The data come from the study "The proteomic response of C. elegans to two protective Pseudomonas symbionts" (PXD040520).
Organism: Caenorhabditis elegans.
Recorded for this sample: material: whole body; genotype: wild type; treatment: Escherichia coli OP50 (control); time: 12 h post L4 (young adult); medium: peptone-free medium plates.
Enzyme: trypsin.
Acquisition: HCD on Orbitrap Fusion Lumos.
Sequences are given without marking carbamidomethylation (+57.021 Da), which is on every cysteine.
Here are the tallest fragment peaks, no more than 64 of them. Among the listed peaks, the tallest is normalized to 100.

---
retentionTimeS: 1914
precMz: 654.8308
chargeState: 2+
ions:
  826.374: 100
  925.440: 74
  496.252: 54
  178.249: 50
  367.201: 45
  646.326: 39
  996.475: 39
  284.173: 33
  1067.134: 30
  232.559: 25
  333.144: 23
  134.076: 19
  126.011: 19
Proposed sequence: QALAVSQDPDHK
Match confidence: 0.90
Runners-up: none in contention
Mods: none | Elemental formula: C55H89N17O20 | Error: +0.1 ppm | Cleavages seen: 5 of 11 | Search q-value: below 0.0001 | Precursor neutral mass: 1307.647 Da
Ions assigned:
  826.374 y7
  925.440 y8
  496.252 y4
  367.201 b4-NH3
  646.326 parent-NH3^2
  996.475 y9
  284.173 y2